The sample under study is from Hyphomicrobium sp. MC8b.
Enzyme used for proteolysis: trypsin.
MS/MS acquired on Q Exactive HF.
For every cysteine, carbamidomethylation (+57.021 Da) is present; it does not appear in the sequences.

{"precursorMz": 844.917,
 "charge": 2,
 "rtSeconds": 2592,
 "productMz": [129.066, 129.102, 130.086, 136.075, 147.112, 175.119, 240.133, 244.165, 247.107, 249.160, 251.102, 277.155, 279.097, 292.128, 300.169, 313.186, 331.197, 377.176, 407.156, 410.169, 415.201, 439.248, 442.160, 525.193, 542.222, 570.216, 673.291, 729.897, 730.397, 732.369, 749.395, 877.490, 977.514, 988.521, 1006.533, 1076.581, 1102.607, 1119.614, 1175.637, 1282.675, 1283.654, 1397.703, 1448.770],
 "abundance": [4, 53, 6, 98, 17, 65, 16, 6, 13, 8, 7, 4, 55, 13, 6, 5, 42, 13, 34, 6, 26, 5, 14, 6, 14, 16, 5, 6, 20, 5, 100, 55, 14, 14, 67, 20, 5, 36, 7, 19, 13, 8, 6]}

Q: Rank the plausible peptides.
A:
1) GAYDYIEKPFKSDR - firm, 99%

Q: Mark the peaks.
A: 175.119 (y1), 377.176 (y3), 749.395 (y6), 877.490 (y7), 439.248 (y7^2), 1006.533 (y8), 1119.614 (y9), 1282.675 (y10), 1397.703 (y11), 129.066 (b2), 292.128 (b3), 407.156 (b4), 570.216 (b5), 732.369 (y6-NH3), 988.521 (y8-H2O), 542.222 (a5), 249.160 (int(YI-CO)), 251.102 (int(YD-CO)), 277.155 (int(YI)), 279.097 (int(YD)), 442.160 (int(YDY)), 136.075 (Y immonium)

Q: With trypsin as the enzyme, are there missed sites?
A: 1: after K11.

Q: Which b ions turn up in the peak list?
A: b2, b3, b4 and b5.

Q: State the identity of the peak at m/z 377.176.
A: mz=377.176; ion=y3; description=the last 3 residues (SDR), charge 1+